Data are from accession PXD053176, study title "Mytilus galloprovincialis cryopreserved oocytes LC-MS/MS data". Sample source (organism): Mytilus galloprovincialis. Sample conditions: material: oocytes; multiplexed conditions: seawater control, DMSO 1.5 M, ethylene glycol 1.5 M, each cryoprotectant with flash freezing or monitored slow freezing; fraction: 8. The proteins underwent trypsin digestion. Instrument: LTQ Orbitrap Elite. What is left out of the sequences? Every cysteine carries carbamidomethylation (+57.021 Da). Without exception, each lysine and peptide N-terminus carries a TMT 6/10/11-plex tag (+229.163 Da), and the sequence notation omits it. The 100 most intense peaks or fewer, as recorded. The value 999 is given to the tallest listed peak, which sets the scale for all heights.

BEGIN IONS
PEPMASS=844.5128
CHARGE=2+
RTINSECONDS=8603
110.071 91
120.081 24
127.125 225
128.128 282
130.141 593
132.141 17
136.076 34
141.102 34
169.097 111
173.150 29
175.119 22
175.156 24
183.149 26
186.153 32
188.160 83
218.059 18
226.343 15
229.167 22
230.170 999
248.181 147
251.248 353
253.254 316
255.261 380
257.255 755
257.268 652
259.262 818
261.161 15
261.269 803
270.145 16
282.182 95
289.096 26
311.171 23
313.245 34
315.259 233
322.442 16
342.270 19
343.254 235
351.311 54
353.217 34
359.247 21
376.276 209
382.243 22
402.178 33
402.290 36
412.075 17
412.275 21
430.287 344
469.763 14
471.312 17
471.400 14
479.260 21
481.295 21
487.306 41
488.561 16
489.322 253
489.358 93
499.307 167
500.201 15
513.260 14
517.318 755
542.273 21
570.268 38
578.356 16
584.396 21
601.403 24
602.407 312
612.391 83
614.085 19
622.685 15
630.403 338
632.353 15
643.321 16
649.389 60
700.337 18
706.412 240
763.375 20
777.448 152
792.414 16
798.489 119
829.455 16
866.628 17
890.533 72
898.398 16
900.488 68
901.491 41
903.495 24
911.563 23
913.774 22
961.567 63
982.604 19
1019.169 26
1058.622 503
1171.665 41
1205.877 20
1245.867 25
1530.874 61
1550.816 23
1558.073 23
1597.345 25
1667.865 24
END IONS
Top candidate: ISSIPALAGCIK (99%)
Modifications: only the fixed ones | Formula: C70[13C]8H136N16[15N]2O20S | Theoretical neutral mass: 1687.0108 Da | Explained intensity: 53% | Cleavages seen: 11 of 11 | Protein's organism: Mytilus galloprovincialis | Precursor neutral mass: 1687.011 Da
Assignments:
- 127.125: reporter ion
- 128.128: reporter ion
- 130.141: reporter ion
- 230.170: intact tag
- 282.182: internal IPA
- 289.096: internal AGC
- 315.259: a1
- 343.254: b1
- 353.217: internal PALA
- 359.247: y1-NH3
- 376.276: y1
- 402.178: internal LAGC
- 402.290: a2
- 412.275: b2-H2O
- 430.287: b2
- 489.322: a3
- 489.358: y2
- 499.307: b3-H2O
- 517.318: b3
- 570.268: internal PALAGC
- 602.407: a4
- 612.391: b4-H2O
- 630.403: b4
- 649.389: y3
- 706.412: y4
- 777.448: y5
- 798.489: b6
- 890.533: y6
- 961.567: y7
- 982.604: b8
- 1058.622: y8